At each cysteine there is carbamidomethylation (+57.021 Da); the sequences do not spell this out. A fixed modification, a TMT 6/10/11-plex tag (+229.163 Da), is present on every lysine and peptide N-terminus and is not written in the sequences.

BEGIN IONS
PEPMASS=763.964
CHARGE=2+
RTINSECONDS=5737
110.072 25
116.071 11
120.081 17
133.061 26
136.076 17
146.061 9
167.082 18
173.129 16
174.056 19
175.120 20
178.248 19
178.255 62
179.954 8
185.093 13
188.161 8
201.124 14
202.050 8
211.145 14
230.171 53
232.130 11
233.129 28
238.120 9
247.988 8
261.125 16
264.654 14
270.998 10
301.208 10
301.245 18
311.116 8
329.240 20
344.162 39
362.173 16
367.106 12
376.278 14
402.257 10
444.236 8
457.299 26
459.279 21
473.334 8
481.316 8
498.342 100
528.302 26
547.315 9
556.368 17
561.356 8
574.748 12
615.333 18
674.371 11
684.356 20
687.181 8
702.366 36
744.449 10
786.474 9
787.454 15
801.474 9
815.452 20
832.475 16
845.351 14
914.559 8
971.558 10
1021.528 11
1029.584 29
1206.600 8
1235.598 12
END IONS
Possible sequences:
* VQVSTGIDPLLR, 50%
* VQVSTGLDPLLR, 50%
Measured neutral mass: 1525.913 Da
Fragment assignments for the leading candidate: 175.120 (y1), 498.342 (y4), 971.558 (y9), 329.240 (b1), 457.299 (b2), 556.368 (b3), 744.449 (b5), 801.474 (b6), 914.559 (b7), 1029.584 (b8), 481.316 (y4-NH3), 301.245 (a1), 230.171 (intact tag)

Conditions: The sample was obtained from Desulfitobacterium hafniense DCB-2. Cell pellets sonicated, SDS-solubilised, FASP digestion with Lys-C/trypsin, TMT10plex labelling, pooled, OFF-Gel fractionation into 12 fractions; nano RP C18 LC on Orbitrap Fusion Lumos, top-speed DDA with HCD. The digesting enzyme was trypsin. The measurements used Orbitrap Fusion Lumos as the mass spectrometer and HCD for fragmentation.